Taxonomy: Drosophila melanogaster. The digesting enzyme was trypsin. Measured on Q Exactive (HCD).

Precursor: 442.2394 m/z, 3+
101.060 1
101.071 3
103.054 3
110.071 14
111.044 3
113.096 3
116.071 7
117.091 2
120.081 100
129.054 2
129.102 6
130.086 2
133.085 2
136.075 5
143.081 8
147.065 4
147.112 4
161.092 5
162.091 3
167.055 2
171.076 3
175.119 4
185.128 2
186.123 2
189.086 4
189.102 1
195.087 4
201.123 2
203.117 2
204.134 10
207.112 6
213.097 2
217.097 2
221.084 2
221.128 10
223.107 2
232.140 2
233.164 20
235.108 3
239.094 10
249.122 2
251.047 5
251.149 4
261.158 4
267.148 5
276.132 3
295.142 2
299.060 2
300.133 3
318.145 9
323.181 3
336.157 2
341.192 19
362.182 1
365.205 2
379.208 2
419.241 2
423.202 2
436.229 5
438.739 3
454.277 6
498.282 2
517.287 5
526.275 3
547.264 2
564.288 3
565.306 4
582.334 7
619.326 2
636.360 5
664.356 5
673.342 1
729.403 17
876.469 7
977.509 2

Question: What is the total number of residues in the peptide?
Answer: 11 amino acid residues.

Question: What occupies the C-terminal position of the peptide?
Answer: Residue: lysine (K).

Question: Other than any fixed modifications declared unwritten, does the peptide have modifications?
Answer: No modifications to list.

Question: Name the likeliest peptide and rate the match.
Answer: IFSTFFQLHGK
Estimated probability: 99%

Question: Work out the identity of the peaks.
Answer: y1 (147.112); y2 (204.134); y3 (341.192); y4 (454.277); y5 (582.334); y6 (729.403); y6 2+ (365.205); y7 (876.469); y7 2+ (438.739); y8 (977.509); b2 (261.158); y1-H2O (129.102); y1-NH3 (130.086); y2-H2O (186.123); y3-H2O (323.181); y5-NH3 (565.306); a2 (233.164); int ST-CO (161.092); int ST-H2O (171.076); int ST (189.086); int HG (195.087); int FS-CO (207.112); int FS-H2O (217.097); int TF-CO (221.128); int FS (235.108); int TF (249.122); int LH (251.149); int FF-CO (267.148); int FQ (276.132); int FF (295.142); int FST-H2O (318.145); int FST (336.157); int QLH (379.208); int FFQ (423.202); int QLHG (436.229); int FQLH (526.275); imm Q (101.071); imm H (110.071); imm F (120.081)